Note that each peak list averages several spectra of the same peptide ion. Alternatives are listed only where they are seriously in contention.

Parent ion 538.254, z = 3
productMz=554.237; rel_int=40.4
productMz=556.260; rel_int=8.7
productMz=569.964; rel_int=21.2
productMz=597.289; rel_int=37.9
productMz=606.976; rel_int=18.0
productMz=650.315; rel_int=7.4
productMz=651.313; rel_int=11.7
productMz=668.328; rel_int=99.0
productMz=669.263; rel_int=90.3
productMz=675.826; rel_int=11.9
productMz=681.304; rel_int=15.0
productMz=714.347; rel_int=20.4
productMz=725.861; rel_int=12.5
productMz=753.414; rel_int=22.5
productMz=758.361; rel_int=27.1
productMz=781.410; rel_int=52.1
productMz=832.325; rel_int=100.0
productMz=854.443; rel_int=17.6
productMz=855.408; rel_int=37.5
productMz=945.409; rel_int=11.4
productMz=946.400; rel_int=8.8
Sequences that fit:
1. KGQPEGALYDYEDK, very strong, 99%
Mods: none
Chemical formula: C71H105N17O26
Theoretical neutral mass: 1611.7417 Da
Cleavages seen: 5 of 13
Peak annotations: 554.237 y4, 597.289 b6, 650.315 b7-H2O, 668.328 b7, 669.263 y5, 753.414 a8, 781.410 b8, 832.325 y6, 945.409 y7, 946.400 y7 M+1

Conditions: Derived from Zea mays. Fragmentation | CID.